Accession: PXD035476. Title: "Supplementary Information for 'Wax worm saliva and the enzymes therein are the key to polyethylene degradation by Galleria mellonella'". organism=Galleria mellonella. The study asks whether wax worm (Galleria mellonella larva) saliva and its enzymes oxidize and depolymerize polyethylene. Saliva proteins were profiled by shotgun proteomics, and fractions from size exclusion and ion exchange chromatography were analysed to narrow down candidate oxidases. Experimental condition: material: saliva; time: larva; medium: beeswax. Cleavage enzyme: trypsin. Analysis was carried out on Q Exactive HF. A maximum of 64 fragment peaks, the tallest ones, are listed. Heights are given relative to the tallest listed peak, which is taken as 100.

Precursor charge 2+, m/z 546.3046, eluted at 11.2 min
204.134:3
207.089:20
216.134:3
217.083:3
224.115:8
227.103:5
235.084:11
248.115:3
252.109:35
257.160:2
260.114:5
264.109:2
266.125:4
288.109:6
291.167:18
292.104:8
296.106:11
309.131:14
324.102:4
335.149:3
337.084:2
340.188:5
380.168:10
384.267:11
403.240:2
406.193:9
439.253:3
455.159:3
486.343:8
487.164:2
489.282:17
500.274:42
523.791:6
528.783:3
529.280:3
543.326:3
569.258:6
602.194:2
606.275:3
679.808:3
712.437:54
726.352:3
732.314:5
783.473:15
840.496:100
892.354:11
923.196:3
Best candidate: (cam)-GHGAPELVVR
ID confidence: medium
Alternative assignments: GH(cam)GAPELVVR [very low]
Positional isomers that this scan does not fully resolve.
Precursor neutral mass: 1090.595 Da
Fragment annotation, assuming the first:
a2	224.115
int PE	227.103
b2	252.109
y2-NH3	257.160
int HGA	266.125
b3	309.131
int PEL	340.188
b4	380.168
int PELV	439.253
y4	486.343
y9^2	489.282
y6	712.437
y7	783.473
y8	840.496